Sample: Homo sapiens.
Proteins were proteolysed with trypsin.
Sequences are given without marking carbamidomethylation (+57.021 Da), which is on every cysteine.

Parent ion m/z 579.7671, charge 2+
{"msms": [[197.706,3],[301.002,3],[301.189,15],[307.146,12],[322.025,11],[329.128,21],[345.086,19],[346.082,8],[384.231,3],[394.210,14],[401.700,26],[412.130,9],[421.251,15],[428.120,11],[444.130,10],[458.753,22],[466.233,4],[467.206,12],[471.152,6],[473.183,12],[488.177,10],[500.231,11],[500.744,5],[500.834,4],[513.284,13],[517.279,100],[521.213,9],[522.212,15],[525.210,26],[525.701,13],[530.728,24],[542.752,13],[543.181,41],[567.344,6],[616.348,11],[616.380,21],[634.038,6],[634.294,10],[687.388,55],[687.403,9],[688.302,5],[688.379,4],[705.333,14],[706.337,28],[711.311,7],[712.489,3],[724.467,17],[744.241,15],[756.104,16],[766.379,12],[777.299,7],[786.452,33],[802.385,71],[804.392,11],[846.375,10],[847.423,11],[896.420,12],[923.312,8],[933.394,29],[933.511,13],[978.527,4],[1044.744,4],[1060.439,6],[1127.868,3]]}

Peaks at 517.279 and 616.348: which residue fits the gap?
Gap 99.069: valine (V), residue mass 99.068.

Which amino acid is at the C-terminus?
K, that is, lysine.

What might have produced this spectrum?
Y(+79.97)EVAVPLCK 0.99

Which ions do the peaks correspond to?
307.146 = y2, 517.279 = y4, 616.348 = y5, 687.388 = y6, 786.452 = y7, 543.181 = b4, 345.086 = a2